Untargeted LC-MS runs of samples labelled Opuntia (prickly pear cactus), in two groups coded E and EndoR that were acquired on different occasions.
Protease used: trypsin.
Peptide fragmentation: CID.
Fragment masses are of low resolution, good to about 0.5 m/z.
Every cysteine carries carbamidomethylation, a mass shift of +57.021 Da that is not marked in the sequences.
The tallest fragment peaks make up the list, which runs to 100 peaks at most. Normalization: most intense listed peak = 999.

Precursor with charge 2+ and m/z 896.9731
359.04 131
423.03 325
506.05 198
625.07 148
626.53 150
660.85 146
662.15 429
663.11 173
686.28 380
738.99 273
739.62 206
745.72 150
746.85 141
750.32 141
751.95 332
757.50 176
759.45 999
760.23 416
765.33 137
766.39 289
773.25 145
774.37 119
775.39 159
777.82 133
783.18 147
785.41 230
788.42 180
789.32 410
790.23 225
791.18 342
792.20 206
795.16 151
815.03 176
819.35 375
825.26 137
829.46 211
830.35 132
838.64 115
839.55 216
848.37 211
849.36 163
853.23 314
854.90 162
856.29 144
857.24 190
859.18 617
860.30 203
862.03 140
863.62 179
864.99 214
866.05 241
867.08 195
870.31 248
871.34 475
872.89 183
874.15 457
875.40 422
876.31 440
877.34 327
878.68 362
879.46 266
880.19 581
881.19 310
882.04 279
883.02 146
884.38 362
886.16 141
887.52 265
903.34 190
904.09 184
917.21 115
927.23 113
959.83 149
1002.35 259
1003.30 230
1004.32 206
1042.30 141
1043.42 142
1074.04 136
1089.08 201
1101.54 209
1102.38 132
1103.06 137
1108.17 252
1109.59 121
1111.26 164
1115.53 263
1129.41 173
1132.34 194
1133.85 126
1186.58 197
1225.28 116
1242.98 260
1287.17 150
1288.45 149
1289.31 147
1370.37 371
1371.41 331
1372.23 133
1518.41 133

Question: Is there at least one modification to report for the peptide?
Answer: Negative.

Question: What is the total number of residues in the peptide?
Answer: Number of residues: 16.

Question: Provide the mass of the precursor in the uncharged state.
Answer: Mass (neutral) 1791.932 Da, computed as (m/z − 1.00728) × 2.

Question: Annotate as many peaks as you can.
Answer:
mz,ion
359.04,y3
506.05,y4
662.15,y6
903.34,y8
1002.35,y9
1101.54,y10
1370.37,y13
686.28,y13^2
759.45,y14^2
423.03,b3
791.18,b7
773.25,b7-H2O or y7-NH3
663.11,y6 isotope
792.20,b7 isotope
1102.38,y10 isotope
1371.41,y13 isotope

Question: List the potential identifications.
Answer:
1) FQFPDGVVLQGVFSPR, 99%

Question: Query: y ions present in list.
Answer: y3, y4, y6, y8, y9, y10, y13 and y14.

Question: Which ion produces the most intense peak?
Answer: The signal at m/z 759.45 is annotated y14^2: the last 14 residues (FPDGVVLQGVFSPR), charge 2+.